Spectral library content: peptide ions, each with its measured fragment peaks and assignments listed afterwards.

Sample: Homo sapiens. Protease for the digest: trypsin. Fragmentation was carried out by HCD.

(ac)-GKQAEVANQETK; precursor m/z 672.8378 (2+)
1) 101.070: 138 imm(Q)
2) 102.786: 61
3) 115.748: 65
4) 126.091: 999
5) 126.798: 62
6) 147.113: 138 y1
7) 169.501: 63
8) 183.944: 62
9) 221.853: 68
10) 228.134: 862 b2
11) 228.198: 70
12) 233.128: 66
13) 245.161: 143
14) 336.733: 67
15) 339.100: 67
16) 348.649: 83
17) 356.192: 371 b3
18) 365.624: 72
19) 371.361: 62
20) 377.207: 134 y3
21) 398.203: 134
22) 411.186: 127
23) 423.738: 64
24) 480.463: 66
25) 505.260: 178 y4
26) 550.265: 113 y10-H2O²⁺
27) 585.797: 71
28) 619.305: 139 y5
29) 690.342: 404 y6
30) 789.404: 396 y7
31) 790.422: 70
32) 909.511: 74
33) 918.454: 328 y8
34) 946.456: 85
35) 989.484: 606 y9
36) 990.500: 217
37) 1007.904: 72
38) 1100.527: 248 y10-NH3
39) 1117.554: 299 y10
40) 1176.126: 82
41) 1200.867: 82
Estimated probability: 95%